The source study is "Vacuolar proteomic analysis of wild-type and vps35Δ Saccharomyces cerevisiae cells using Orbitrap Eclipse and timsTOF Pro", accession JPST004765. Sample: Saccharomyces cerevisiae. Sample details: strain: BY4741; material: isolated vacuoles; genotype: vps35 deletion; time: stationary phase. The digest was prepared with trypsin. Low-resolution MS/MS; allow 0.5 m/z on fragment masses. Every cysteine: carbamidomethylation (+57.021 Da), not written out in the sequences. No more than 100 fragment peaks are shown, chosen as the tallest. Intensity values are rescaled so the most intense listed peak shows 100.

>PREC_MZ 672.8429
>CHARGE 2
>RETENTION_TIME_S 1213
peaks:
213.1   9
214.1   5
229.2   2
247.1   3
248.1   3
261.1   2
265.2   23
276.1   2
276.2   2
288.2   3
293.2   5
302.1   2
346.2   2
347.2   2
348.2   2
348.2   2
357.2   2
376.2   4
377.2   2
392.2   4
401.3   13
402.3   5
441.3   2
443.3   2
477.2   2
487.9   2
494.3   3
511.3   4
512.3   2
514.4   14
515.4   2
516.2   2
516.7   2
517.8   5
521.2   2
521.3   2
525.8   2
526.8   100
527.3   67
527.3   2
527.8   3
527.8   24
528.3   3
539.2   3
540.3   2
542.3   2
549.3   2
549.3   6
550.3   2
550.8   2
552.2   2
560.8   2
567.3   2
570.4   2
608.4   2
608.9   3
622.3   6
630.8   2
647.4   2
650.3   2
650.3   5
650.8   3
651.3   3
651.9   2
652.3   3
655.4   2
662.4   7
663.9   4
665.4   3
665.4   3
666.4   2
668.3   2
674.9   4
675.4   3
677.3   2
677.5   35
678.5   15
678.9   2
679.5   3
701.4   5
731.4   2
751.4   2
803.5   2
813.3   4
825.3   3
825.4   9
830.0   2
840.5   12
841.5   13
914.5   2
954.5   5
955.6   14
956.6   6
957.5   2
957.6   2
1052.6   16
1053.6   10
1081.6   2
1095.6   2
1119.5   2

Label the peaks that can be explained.
- 288.2: y2
- 401.3: y3
- 514.4: y4
- 677.5: y5
- 840.5: y6
- 955.6: y7
- 1052.6: y8
- 526.8: y8 2+
- 608.4: y9 2+
- 293.2: b2
- 668.3: b5
- 650.3: b5-H2O
- 813.3: b6-H2O
- 265.2: a2
- 477.2: a4
- 402.3: y3 iso1
- 515.4: y4 iso1
- 678.5: y5 iso1
- 956.6: y7 iso1
- 1053.6: y8 iso1

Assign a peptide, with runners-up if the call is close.
1) EYPDYYIIIR	firm, 99%

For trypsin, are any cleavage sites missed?
No missed sites.

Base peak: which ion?
Ion: y8 2+. m/z: 526.8. Corresponds to the last 8 residues (PDYYIIIR), charge 2+.